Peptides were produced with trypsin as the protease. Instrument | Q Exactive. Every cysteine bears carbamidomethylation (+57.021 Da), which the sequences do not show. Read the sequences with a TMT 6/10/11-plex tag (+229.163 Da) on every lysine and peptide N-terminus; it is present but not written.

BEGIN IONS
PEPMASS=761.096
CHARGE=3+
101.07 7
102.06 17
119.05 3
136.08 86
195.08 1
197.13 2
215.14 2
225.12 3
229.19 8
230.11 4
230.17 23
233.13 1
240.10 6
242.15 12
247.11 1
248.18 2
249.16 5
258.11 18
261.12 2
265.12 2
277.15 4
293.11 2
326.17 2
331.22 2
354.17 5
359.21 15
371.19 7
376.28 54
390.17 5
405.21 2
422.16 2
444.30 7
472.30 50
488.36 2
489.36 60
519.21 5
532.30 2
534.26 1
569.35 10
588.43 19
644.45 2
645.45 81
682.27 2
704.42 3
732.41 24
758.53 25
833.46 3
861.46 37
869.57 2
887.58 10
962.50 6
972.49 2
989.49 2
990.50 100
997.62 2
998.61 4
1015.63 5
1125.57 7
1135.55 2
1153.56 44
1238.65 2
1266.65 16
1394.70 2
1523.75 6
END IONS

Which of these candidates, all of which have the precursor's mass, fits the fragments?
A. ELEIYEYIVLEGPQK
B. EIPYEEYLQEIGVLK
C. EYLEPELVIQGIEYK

B, which is EIPYEEYLQEIGVLK. b and y ions matched: 3 for A, 17 for B and 4 for C.

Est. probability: 0.99
Fragment annotation: 376.28 -> y1, 489.36 -> y2, 588.43 -> y3, 645.45 -> y4, 758.53 -> y5, 887.58 -> y6, 1015.63 -> y7, 359.21 -> b1, 472.30 -> b2, 569.35 -> b3, 732.41 -> b4, 861.46 -> b5, 990.50 -> b6, 1153.56 -> b7, 1266.65 -> b8, 1394.70 -> b9, 1523.75 -> b10, 869.57 -> y6-18, 997.62 -> y7-18, 998.61 -> y7-17, 972.49 -> b6-18, 1135.55 -> b7-18, 331.22 -> a1, 444.30 -> a2, 704.42 -> a4, 833.46 -> a5, 962.50 -> a6, 1125.57 -> a7, 1238.65 -> a8, 230.11 -> QE-28 internal, 233.13 -> PY-28 internal, 240.10 -> QE-18 internal, 242.15 -> LQ internal, 249.16 -> YL-28 internal, 258.11 -> QE internal, 261.12 -> PY internal, 265.12 -> YE-28 internal, 277.15 -> YL internal, 293.11 -> YE internal, 371.19 -> LQE internal, 390.17 -> PYE internal, 405.21 -> YLQ internal, 422.16 -> YEE internal, 519.21 -> PYEE internal, 534.26 -> EYLQ internal, 682.27 -> PYEEY internal, 101.07 -> imm(Q), 102.06 -> imm(E), 136.08 -> imm(Y), 230.17 -> whole tag